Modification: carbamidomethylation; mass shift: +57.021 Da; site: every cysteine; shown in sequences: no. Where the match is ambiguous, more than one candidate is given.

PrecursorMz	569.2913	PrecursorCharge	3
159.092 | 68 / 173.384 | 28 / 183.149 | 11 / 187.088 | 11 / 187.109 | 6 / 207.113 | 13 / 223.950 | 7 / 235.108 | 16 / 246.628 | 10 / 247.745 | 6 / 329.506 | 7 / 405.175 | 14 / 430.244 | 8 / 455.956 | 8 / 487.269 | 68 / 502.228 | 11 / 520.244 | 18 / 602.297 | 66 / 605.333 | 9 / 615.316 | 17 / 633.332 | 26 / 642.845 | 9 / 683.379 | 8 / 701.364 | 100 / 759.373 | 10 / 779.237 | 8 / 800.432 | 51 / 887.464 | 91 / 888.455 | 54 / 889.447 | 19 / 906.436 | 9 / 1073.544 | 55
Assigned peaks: 159.09 is imm W; 187.11 is internal SV; 207.11 is a2; 235.11 is b2; 405.18 is b4-18; 430.24 is y3; 487.27 is y4; 502.23 is b5-18; 520.24 is b5; 602.30 is y5; 605.33 is a6; 615.32 is b6-18; 633.33 is b6; 701.36 is y6; 800.43 is y7; 887.46 is y8; 906.44 is b8; 1073.54 is y9
Peptide: YATSPIWSVVDGPWK
Probability: 99%
Mods: none
Elemental formula: C82H116N18O22
Theoretical neutral mass: 1704.8512 Da
Bond coverage: 9 of 14
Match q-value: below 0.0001
Peptide ends: one end was not made by the enzyme

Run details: In terms of species, the sample is from Ferrimicrobium acidiphilum DSM 19497. Sample conditions: strain: DSM 19497; material: cells. Digestion protease: trypsin. The mass spectrometer used was Orbitrap Fusion, with HCD as the fragmentation method.